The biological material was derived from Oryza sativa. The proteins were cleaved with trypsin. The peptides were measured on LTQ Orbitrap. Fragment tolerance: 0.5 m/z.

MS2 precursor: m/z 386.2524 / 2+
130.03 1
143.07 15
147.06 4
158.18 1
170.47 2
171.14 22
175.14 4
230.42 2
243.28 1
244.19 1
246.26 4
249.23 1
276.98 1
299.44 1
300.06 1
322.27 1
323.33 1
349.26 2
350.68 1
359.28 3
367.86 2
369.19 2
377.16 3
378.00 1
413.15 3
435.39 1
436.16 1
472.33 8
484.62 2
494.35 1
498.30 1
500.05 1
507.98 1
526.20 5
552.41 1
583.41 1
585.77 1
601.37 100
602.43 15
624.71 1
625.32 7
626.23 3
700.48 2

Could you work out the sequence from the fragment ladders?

The precursor ion (m/z 386.2524, charge 2+) has a neutral mass of 770.490 Da.

y series read C-terminus first; origin at water plus a proton (19.018):
y1 147.06: +128.04 = K/Q
y2 246.26: +99.20 = V
y3 359.28: +113.02 = L/I
y4 472.33: +113.05 = L/I
y5 601.37: +129.04 = E
y6 700.48: +99.11 = V
Going from the last y ion to the whole peptide (MH+): 71.02 = A

From a start of one proton (1.007), the b ions read from the N-terminal end:
b2 171.14: +170.13 = perhaps A + V, or G + L/I (order unknown)
b4 413.15: +242.01 = perhaps E + L/I, or K/Q + N (order unknown)
b5 526.20: +113.05 = L/I
b6 625.32: +99.12 = V
Last b ion to whole peptide (MH+, less water): 128.17 = K/Q

The matching peptide is AVEILVK; 770.490 Da is its calculated mass. Telling L from I or K from Q takes more than these masses.

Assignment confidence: 0.99
Peaks accounted for:
* 601.37 = y5
* 171.14 = b2
* 602.43 = y5 isotope
* 143.07 = a2
* 472.33 = y4
* 625.32 = b6
* 526.20 = b5
* 246.26 = y2
* 147.06 = y1
* 359.28 = y3
* 377.16 = precursor-H2O++
* 626.23 = b6 isotope
* 413.15 = b4
* 700.48 = y6